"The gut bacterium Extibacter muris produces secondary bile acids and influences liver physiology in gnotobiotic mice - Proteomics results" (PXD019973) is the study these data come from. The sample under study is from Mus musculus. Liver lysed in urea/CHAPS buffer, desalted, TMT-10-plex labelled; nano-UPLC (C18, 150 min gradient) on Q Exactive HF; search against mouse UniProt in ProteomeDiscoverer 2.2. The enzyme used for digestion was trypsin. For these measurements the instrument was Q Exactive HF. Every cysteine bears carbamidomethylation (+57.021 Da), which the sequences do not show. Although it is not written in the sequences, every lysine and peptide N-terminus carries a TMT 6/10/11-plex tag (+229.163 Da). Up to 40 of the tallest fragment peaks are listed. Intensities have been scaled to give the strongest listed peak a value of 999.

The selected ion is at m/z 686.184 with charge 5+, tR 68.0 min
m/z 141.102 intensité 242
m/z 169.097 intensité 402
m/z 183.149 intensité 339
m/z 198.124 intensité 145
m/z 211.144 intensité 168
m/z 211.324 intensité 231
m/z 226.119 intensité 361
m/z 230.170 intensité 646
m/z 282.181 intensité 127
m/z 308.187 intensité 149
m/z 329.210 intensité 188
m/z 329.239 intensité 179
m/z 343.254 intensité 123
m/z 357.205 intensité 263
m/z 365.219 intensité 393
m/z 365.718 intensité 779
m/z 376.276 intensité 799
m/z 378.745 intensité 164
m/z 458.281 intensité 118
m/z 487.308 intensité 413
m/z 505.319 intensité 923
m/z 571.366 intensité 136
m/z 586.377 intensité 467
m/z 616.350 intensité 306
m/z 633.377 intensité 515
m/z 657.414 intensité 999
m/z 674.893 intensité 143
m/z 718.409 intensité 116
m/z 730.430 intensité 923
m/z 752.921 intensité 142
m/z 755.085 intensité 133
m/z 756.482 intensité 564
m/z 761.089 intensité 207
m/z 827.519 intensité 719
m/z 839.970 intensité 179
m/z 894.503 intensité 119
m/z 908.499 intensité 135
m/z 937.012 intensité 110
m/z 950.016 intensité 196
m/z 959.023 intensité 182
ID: VSAVAVAPTSVHSSVGHTPIATVPAMPQEK
Reliability: almost certain
PTMs: only the fixed ones; Chemical formula: C146[13C]8H254N38[15N]2O45S; Bonds covered: 15 of 29; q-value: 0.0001; Source protein: Ribosome-binding protein 1 (Rrbp1, Q99PL5); Location: 102-131; Measured neutral mass: 3425.884 Da
Annotated peaks:
b5: 657.414
y2: 505.319
y4: 730.430
y1: 376.276
y4++: 365.718
b7: 827.519
tag ion: 230.170
b6: 756.482
y3: 633.377
b4: 586.377
b3: 487.308
internal AP: 169.097
internal PQ: 226.119
internal PI-CO: 183.149
y3-NH3: 616.350
y4-NH3++: 357.205
internal AP-CO: 141.102
b18-H2O++: 950.016
b18++: 959.023
b16++: 839.970
b1: 329.239
internal PI: 211.144
y3-H2O++: 308.187
internal PQ-CO: 198.124
b12++: 674.893
b14-H2O++: 752.921
b17++: 908.499
internal PIA: 282.181
b13++: 718.409